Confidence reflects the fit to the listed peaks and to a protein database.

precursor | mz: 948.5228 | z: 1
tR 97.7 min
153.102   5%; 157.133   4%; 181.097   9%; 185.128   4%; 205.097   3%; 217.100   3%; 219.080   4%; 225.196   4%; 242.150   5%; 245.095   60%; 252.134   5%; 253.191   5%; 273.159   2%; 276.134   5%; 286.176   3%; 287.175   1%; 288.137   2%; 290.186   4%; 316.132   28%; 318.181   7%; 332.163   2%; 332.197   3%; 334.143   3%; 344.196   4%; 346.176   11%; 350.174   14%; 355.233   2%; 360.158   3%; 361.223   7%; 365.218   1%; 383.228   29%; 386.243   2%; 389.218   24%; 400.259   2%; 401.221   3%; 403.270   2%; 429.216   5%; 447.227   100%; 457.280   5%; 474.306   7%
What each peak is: 350.17 is y3 | 447.23 is y4 | 185.13 is b2 | 332.20 is b3 | 389.22 is b4 | 286.18 is y3-CH4SO | 332.16 is y3-H2O | 383.23 is y4-CH4SO | 429.22 is y4-H2O | 157.13 is a2 | 361.22 is a4 | 316.13 is int. PM(+15.99)A | 318.18 is int. LFG
Leading candidate: ALFGIPM(+15.99)AL
Estimated confidence: almost certain, 99%
Monoisotopic mass: 947.5150 Da
Mass error: +0.5 ppm
Matched intensity: 59%
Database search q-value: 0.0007
Protein's organism: Homo sapiens
Precursor neutral mass: 947.516 Da
Order taken from the database: A1-L2, M7-L9

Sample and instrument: Sampled organism(s): Homo sapiens. Undigested sample; no protease applied. Instrument | Orbitrap Fusion.